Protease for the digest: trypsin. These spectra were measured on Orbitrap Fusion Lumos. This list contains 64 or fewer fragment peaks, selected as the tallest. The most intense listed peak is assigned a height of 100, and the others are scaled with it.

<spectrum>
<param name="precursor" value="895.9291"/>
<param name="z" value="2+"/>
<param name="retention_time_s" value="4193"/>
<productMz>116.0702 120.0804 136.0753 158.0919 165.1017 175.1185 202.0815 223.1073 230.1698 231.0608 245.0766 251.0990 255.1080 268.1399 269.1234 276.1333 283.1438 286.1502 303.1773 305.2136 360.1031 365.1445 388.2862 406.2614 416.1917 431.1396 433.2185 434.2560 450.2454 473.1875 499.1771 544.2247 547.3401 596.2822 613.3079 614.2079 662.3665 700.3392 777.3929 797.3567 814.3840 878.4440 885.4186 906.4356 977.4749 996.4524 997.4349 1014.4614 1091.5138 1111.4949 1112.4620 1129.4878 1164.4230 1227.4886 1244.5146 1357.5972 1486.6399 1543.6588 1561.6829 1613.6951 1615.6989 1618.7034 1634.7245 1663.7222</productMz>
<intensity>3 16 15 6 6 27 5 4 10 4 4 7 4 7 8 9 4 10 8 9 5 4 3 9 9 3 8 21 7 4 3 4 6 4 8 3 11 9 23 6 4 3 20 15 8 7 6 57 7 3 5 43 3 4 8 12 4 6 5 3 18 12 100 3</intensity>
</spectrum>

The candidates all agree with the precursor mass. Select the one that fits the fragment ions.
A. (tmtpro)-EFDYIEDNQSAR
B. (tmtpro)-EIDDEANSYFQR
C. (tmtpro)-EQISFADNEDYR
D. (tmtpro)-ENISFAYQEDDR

B = (tmtpro)-EIDDEANSYFQR. Counting the matched b and y ions gives 3 for A, 18 for B, 3 for C and 3 for D.

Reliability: confident
Assignments: y(1) 175.1185, y(2) 303.1773, y(3) 450.2454, y(4) 613.3079, y(5) 700.3392, y(6) 814.3840, y(7) 885.4186, y(8) 1014.4614, y(9) 1129.4878, y(10) 1244.5146, y(11) 1357.5972, b(1) 434.2560, b(2) 547.3401, b(3) 662.3665, b(4) 777.3929, b(5) 906.4356, b(6) 977.4749, b(7) 1091.5138, y(1)-NH3 158.0919, y(2)-NH3 286.1502, y(3)-NH3 433.2185, y(4)-NH3 596.2822, y(6)-NH3 797.3567, y(8)-H2O 996.4524, y(8)-NH3 997.4349, y(9)-NH3 1112.4620, y(10)-NH3 1227.4886, a(1) 406.2614, a(5) 878.4440, internal-NS 202.0815, internal-DD 231.0608, internal-DE 245.0766, internal-FQ 276.1333, internal-DDE 360.1031, internal-NSY 365.1445, internal-DDEA 431.1396, internal-IDDE 473.1875, immonium F 120.0804, immonium Y 136.0753, tag ion 305.2136